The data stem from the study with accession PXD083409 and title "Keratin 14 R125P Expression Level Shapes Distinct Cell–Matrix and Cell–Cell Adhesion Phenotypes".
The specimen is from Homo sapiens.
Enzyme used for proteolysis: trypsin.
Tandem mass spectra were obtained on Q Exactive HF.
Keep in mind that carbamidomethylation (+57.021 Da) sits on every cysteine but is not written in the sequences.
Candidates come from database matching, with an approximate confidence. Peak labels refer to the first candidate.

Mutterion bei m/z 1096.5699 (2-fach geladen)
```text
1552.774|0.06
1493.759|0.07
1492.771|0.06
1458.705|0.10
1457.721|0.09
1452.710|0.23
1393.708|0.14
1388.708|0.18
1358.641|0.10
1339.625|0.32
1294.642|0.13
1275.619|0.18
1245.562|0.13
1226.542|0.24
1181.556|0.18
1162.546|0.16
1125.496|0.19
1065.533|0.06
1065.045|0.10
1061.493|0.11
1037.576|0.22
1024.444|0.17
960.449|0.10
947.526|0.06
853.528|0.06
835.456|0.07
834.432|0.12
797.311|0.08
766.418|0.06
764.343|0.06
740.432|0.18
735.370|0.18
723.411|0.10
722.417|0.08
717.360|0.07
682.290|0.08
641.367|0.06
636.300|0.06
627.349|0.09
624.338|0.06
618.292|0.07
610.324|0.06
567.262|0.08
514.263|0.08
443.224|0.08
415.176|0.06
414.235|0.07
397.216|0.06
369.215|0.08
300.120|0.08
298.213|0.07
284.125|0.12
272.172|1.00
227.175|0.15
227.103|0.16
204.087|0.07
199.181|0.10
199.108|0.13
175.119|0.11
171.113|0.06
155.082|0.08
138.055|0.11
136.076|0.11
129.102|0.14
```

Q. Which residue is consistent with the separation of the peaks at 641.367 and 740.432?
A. Measured gap 99.065 versus residue mass 99.068: a match to valine (V).

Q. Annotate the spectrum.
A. 567.26 is y4, 682.29 is y5 +D, 797.31 is y6 +D, 1024.44 is y9 +GGI, 1125.50 is y10 +T, 1226.54 is y11 +T, 1339.63 is y12 +L, 1452.71 is y13 +I, 227.18 is b2 +IL, 298.21 is b3 +A, 641.37 is b7, 740.43 is b8 +V, 129.10 is y1-H2O, 618.29 is y5-CH4SO, 960.45 is y9-CH4SO, 1061.49 is y10-CH4SO, 1162.55 is y11-CH4SO, 1275.62 is y12-CH4SO, 1388.71 is y13-CH4SO, 624.34 is b7-NH3, 722.42 is b8-H2O, 723.41 is b8-NH3, 199.18 is a2

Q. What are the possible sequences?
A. ILATGANVILTTGGIDDM[Oxidation]CLK
Chance of being right: 99%

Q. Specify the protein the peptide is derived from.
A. T-complex protein 1 subunit alpha (TCP1, P17987), residues 278 to 298.

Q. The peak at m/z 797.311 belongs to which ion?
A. m/z 797.311 represents y6, namely the last 6 residues (DDMCLK), charge 1+.

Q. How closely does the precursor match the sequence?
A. The expected m/z is 1096.5687, making the error +1.1 ppm.